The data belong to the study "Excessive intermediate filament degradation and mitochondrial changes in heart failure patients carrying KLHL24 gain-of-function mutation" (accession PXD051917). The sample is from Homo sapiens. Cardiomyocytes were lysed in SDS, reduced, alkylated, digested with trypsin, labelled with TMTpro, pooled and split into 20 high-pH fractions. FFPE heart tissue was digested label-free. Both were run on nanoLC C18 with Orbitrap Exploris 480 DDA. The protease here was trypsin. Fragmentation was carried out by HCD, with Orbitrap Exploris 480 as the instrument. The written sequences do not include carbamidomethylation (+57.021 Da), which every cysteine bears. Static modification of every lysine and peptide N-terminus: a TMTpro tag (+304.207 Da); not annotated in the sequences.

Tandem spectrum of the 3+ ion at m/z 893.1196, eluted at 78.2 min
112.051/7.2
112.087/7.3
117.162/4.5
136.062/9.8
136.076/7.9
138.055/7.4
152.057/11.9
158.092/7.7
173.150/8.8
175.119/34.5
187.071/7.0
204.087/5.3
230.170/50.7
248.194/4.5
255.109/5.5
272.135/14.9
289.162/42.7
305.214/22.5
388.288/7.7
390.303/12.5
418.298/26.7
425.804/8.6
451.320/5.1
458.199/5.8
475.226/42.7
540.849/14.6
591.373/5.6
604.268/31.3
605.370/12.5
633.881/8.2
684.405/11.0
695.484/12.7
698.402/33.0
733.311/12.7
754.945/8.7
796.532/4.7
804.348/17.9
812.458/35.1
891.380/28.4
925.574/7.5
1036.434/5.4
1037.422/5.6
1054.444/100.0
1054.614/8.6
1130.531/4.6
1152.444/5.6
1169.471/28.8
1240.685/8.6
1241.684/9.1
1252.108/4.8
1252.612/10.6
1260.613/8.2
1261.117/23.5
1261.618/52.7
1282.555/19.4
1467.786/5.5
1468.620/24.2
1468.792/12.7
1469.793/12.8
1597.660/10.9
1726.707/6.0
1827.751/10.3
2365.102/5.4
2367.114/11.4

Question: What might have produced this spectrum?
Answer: LKTEEGEIDYSAEEGENR 99%

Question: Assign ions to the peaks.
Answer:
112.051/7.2 ?
112.087/7.3 imm(R-NH3)
117.162/4.5 ?
136.062/9.8 ?
136.076/7.9 imm(Y)
138.055/7.4 ?
152.057/11.9 ?
158.092/7.7 y1-NH3
173.150/8.8 ?
175.119/34.5 y1
187.071/7.0 internal-EG
204.087/5.3 ?
230.170/50.7 ?
248.194/4.5 ?
255.109/5.5 ?
272.135/14.9 y2-NH3
289.162/42.7 y2
305.214/22.5 tag ion
388.288/7.7 ?
390.303/12.5 a1
418.298/26.7 b1
425.804/8.6 b2^2+
451.320/5.1 ?
458.199/5.8 y4-NH3
475.226/42.7 y4
540.849/14.6 b4^2+
591.373/5.6 ?
604.268/31.3 y5
605.370/12.5 b5^2+
633.881/8.2 b6^2+
684.405/11.0 ?
695.484/12.7 ?
698.402/33.0 b7^2+
733.311/12.7 y6
754.945/8.7 b8^2+
796.532/4.7 ?
804.348/17.9 y7
812.458/35.1 b9^2+
891.380/28.4 y8
925.574/7.5 ?
1036.434/5.4 y9-H2O
1037.422/5.6 y9-NH3
1054.444/100.0 y9
1054.614/8.6 ?
1130.531/4.6 y17^2+
1152.444/5.6 y10-NH3
1169.471/28.8 y10
1240.685/8.6 ?
1241.684/9.1 ?
1252.108/4.8 ?
1252.612/10.6 ?
1260.613/8.2 ?
1261.117/23.5 ?
1261.618/52.7 ?
1282.555/19.4 y11
1467.786/5.5 ?
1468.620/24.2 y13
1468.792/12.7 ?
1469.793/12.8 ?
1597.660/10.9 y14
1726.707/6.0 y15
1827.751/10.3 y16
2365.102/5.4 ?
2367.114/11.4 ?

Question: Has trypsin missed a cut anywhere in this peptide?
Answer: Missed sites: 1, after K2.

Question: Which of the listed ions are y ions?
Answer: y1, y2, y4, y5, y6, y7, y8, y9, y10, y11, y13, y14, y15, y16 and y17.

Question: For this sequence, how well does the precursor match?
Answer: -0.2 ppm, based on a calculated m/z of 893.1198.

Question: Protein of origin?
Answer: Heterogeneous nuclear ribonucleoprotein L-like (HNRNPLL, Q8WVV9), residues 25 to 42.